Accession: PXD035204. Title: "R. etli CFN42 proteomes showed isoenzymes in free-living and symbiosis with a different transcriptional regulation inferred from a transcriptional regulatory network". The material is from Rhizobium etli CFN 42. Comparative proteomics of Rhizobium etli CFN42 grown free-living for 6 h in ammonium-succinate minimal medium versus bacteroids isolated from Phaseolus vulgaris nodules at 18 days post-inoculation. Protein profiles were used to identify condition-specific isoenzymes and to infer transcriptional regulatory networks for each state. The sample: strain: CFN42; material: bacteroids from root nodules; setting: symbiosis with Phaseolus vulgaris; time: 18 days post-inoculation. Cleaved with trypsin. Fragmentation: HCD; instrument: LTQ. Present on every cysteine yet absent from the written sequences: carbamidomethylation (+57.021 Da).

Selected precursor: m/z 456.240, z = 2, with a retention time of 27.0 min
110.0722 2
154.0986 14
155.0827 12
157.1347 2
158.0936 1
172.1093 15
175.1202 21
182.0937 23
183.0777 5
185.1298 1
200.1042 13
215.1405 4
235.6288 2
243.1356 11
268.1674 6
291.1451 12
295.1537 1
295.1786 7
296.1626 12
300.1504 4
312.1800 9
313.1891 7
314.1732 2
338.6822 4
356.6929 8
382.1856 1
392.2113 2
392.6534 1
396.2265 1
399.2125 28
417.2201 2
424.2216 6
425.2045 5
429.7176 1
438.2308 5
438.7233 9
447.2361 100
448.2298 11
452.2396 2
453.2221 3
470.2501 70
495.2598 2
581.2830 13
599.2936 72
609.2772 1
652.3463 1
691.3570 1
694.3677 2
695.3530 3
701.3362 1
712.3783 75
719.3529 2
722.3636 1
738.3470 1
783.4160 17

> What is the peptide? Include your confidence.
1. QALEASHR - almost certain, 99%

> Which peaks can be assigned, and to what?
175.1202 y1, 312.1800 y2, 399.2125 y3, 470.2501 y4, 235.6288 y4++, 599.2936 y5, 300.1504 y5++, 712.3783 y6, 356.6929 y6++, 783.4160 y7, 392.2113 y7++, 200.1042 b2, 313.1891 b3, 158.0936 y1-NH3, 295.1537 y2-NH3, 382.1856 y3-NH3, 452.2396 y4-H2O, 453.2221 y4-NH3, 581.2830 y5-H2O, 291.1451 y5-H2O++, 694.3677 y6-H2O, 695.3530 y6-NH3, 182.0937 b2-H2O, 183.0777 b2-NH3, 295.1786 b3-H2O, 296.1626 b3-NH3, 424.2216 b4-H2O, 425.2045 b4-NH3, 495.2598 b5-H2O, 719.3529 b7-H2O, 172.1093 a2, 447.2361 precursor-H2O++, 157.1347 internal-AL-CO, 185.1298 internal-AL, 215.1405 internal-LE-CO, 243.1356 internal-LE, 314.1732 internal-ALE, 110.0722 immonium H

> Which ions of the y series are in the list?
y1, y2, y3, y4, y5, y6 and y7.

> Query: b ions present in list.
b2 and b3.

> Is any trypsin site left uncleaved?
No site was missed.

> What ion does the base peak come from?
The ion precursor-H2O++ accounts for m/z 447.2361: the whole peptide after loss of water.